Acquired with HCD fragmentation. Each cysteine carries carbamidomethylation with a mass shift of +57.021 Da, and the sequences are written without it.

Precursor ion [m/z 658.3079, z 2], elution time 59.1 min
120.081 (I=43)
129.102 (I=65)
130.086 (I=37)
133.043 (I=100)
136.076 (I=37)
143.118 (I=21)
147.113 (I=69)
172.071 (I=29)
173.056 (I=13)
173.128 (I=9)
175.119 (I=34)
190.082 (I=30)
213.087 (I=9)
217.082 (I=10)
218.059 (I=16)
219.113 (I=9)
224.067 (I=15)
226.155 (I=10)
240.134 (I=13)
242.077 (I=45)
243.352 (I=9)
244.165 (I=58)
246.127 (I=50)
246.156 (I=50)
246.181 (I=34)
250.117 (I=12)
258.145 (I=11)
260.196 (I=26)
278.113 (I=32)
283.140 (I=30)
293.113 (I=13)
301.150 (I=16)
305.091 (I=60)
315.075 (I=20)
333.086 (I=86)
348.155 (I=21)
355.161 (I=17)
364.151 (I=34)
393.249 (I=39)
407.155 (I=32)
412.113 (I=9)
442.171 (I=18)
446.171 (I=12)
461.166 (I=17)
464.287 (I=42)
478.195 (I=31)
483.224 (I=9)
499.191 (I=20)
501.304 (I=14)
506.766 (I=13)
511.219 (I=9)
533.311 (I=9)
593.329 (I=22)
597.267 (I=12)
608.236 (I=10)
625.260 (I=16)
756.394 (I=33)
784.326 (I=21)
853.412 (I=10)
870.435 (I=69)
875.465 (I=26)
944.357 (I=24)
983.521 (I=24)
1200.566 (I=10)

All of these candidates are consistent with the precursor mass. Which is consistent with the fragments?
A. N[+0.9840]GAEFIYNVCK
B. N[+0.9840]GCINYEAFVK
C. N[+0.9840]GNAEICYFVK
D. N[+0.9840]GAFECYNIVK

Candidate B.

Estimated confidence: 0.99
Peak annotations: 147.113 (y1) | 246.181 (y2) | 393.249 (y3) | 464.287 (y4) | 593.329 (y5) | 756.394 (y6) | 870.435 (y7) | 983.521 (y8) | 1200.566 (y10) | 173.056 (b2) | 333.086 (b3) | 446.171 (b4) | 129.102 (y1-H2O) | 130.086 (y1-NH3) | 853.412 (y7-NH3) | 315.075 (b3-H2O) | 305.091 (a3) | 348.155 (EAF internal) | 364.151 (YEA internal) | 407.155 (NYE internal) | 478.195 (NYEA internal) | 511.219 (YEAF internal) | 120.081 (immonium F) | 133.043 (immonium C(cam)) | 136.076 (immonium Y)